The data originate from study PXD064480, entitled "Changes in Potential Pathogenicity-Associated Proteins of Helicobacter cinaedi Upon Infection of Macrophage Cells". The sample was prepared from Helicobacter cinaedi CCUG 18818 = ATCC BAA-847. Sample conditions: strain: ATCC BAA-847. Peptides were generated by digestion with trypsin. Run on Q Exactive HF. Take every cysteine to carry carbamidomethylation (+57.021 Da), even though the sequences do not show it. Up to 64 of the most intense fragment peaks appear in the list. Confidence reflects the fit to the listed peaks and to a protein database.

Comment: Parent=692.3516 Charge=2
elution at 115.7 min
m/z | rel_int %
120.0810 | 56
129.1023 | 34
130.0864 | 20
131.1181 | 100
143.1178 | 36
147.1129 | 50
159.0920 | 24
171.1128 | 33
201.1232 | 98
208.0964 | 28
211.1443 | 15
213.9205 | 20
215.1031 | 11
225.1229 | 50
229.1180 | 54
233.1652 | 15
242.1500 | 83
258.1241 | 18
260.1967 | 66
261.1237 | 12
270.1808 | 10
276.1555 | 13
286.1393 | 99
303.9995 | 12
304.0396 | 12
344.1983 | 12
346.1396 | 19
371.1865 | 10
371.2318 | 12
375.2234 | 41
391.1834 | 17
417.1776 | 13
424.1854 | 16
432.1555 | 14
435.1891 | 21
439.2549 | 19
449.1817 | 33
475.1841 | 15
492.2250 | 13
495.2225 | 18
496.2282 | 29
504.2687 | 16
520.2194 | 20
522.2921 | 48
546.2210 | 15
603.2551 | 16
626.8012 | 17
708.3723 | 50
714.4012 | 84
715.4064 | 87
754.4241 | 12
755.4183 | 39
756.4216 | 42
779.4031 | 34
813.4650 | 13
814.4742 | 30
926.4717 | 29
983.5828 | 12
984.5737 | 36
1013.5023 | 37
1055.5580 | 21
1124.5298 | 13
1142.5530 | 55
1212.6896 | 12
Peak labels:
147.1129 → y(1)
260.1967 → y(2)
375.2234 → y(3)
522.2921 → y(4)
708.3723 → y(5)
779.4031 → y(6)
926.4717 → y(7)
1013.5023 → y(8)
1142.5530 → y(9)
242.1500 → b(2)
129.1023 → y(1)-18
130.0864 → y(1)-17
1124.5298 → y(9)-18
626.8012 → y(10)-18(2+)
225.1229 → b(2)-17
435.1891 → ESFA internal
449.1817 → WFD internal
492.2250 → SFAW internal
520.2194 → AWFD internal
120.0810 → immonium F
159.0920 → immonium W
Interpretation: LQESFAWFDIK [near certain]
Mods: none
Elemental formula: C67H94N14O18
Calculated monoisotopic mass: 1382.6871 Da
Intensity explained: 39%
Bond coverage: 9 of 10
Source protein: Glutamate--tRNA ligase (gltX, A0AAI8QG78)
Species: Helicobacter cinaedi
Probable co-eluting peptide: VADLGLVPLLDEK, 2+, precursor 691.40. Ions: b(2) 171.1128, y(2) 276.1555, b(3) 286.1393, y(3) 391.1834, y(4) 504.2687, y(6) 714.4012, y(9) 983.5828